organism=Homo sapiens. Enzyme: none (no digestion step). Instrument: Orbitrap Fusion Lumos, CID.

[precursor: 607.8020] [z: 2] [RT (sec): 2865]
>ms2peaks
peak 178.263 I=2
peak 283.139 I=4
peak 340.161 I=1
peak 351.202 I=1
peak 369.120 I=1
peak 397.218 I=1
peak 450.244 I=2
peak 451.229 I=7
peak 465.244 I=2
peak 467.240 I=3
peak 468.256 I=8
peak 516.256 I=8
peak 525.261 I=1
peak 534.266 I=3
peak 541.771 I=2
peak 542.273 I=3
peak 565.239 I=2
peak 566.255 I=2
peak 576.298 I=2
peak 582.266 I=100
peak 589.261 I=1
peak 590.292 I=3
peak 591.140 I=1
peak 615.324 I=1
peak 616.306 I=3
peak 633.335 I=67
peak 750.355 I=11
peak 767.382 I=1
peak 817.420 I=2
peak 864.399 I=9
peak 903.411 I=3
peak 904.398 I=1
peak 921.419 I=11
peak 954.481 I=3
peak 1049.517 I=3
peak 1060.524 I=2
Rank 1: RYFDPANGKF
Estimated probability: 99%
Mods: none
Chemical formula: C57H79N15O15
Calculated monoisotopic mass: 1213.5880 Da
Bond coverage: 7 of 9
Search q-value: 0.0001
Organism: Homo sapiens
Order taken from the database: R1-F3
Peak assignments: PAN internal (283.139), b5++ (340.161), y3 (351.202), y4 (465.244), b3 (467.240), PANGK internal (468.256), b9-H2O++ (516.256), b9++ (525.261), b4-NH3 (565.239), b4 (582.266), y6-NH3 (616.306), y6 (633.335), b6 (750.355), b7 (864.399), b8-H2O (903.411), b8-NH3 (904.398), b8 (921.419), b9 (1049.517)